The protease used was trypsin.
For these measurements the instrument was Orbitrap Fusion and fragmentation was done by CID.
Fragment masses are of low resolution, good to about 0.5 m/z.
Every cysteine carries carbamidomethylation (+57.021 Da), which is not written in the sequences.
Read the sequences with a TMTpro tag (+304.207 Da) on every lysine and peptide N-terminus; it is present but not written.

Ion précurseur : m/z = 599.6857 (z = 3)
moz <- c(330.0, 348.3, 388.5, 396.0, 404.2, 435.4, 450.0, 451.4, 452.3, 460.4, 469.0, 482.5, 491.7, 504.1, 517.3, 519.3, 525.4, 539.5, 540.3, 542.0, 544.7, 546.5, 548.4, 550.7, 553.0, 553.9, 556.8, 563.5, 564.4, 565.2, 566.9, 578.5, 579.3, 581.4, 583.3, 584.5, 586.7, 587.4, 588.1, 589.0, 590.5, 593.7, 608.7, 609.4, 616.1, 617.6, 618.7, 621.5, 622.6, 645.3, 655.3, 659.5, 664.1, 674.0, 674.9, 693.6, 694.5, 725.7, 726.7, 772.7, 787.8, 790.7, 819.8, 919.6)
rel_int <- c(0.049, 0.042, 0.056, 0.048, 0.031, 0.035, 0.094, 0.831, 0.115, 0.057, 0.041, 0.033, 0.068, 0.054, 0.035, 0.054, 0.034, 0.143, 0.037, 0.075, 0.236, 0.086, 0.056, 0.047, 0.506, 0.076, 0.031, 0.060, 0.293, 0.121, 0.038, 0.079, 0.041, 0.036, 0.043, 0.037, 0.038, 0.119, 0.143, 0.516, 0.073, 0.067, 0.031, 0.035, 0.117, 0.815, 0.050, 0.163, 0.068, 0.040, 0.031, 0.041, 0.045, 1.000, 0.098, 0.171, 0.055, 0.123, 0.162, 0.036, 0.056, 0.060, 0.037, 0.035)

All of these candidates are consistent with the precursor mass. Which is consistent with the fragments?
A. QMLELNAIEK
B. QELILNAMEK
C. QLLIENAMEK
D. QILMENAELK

Best fit: D
Matched b and y ions per candidate: 5 for A, 3 for B, 4 for C and 8 for D.

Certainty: near certain, 99%
Assignments: y1 451.4, y1+i 452.3, b2 546.5, b7(2+) 553.0, y2 564.4, b8(2+) 617.6, b3 659.5, b9(2+) 674.0, y3 693.6, y3+i 694.5, b4 790.7, b5 919.6